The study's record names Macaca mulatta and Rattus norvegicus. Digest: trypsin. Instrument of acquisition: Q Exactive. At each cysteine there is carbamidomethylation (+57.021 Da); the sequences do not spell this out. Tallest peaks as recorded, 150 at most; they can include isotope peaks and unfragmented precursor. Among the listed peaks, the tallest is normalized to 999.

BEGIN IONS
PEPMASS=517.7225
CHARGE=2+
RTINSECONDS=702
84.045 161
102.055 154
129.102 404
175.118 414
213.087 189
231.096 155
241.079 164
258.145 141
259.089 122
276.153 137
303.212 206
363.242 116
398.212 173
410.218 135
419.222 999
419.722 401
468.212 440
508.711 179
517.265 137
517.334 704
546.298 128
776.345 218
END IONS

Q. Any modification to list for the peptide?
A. Negative.

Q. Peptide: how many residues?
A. 8 amino acid residues.

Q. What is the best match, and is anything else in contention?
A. EEDDNEKR - high, 98%

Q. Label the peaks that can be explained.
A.
84.045  Imm-E-H2O
102.055  a1
175.118  y1
231.096  a2
241.079  b2-H2O
259.089  b2
303.212  y2
508.711  prec-H2O 2+
546.298  y4
776.345  y6

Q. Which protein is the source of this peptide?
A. Protein CDV3 homolog isoform b (CDV3, F7HMA2, Macaca mulatta), residues 109 to 116; number of other genes with the same peptide: 1.

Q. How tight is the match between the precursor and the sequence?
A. The mass error is -0.8 ppm, as the calculated m/z is 517.7229.